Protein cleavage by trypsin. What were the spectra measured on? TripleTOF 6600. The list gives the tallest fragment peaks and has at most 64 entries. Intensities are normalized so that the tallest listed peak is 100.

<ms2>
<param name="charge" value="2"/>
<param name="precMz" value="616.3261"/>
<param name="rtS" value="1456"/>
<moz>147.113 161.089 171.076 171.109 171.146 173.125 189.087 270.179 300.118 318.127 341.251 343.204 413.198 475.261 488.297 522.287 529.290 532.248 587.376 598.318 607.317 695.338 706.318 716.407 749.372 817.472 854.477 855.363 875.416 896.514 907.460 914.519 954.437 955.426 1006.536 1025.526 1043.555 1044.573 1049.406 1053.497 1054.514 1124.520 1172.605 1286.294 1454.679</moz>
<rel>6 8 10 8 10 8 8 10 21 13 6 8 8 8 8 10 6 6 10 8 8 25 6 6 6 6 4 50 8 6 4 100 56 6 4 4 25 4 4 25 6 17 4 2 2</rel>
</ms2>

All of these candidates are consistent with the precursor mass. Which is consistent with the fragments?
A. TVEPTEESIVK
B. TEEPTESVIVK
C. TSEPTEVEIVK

Select C (TSEPTEVEIVK).

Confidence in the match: very strong
Identified fragments: 147.113 (y1), 161.089 (a2), 171.076 (b2-H2O), 189.087 (b2), 300.118 (b3-H2O), 318.127 (b3), 522.287 (y9^2), 587.376 (y5), 607.317 (p-H2O^2), 716.407 (y6), 817.472 (y7), 855.363 (b8-H2O), 896.514 (y8-H2O), 914.519 (y8), 1043.555 (y9)